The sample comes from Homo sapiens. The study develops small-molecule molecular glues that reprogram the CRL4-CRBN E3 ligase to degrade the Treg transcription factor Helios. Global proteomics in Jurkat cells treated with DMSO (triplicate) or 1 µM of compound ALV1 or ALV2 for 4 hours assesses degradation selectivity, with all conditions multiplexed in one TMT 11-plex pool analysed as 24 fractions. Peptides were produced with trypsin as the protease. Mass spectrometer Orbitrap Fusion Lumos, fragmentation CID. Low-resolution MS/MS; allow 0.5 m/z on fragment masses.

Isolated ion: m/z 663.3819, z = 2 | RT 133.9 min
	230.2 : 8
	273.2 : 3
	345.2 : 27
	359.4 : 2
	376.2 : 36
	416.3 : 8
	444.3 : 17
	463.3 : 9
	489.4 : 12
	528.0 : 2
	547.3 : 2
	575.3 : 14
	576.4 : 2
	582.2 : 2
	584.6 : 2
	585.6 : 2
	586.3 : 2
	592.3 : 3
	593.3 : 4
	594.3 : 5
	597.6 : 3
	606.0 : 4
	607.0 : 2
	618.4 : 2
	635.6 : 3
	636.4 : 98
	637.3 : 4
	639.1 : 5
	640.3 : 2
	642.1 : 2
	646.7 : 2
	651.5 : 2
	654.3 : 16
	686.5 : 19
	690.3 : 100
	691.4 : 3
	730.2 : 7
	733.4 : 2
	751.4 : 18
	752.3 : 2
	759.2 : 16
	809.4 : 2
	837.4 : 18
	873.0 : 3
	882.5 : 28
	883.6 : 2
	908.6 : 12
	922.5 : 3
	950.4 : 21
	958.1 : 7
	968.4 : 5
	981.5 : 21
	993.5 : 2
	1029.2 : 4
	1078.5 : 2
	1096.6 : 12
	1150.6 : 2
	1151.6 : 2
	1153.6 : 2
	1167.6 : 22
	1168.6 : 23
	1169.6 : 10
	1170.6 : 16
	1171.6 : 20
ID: (tmt)-DVMDFIK(tmt), almost certain, 99%
Molecular formula: C55[13C]8H102N10[15N]2O16S | Error: +2.0 ppm | Source protein: Zinc finger ZZ-type and EF-hand domain-containing protein 1 (ZZEF1, O43149) | Location: 1559-1565 | Order taken from the database: none
Fragment matches: 345.2 (b1) | 376.2 (y1) | 416.3 (a2) | 444.3 (b2) | 489.4 (y2) | 547.3 (a3) | 575.3 (b3) | 576.4 (b3 M+1) | 618.4 (y3-H2O) | 636.4 (y3) | 637.3 (y3 M+1) | 654.3 (parent-H2O^2+) | 690.3 (b4) | 691.4 (b4 M+1) | 733.4 (y4-H2O) | 751.4 (y4) | 752.3 (y4 M+1) | 837.4 (b5) | 882.5 (y5) | 883.6 (y5 M+1) | 922.5 (a6) | 950.4 (b6) | 981.5 (y6)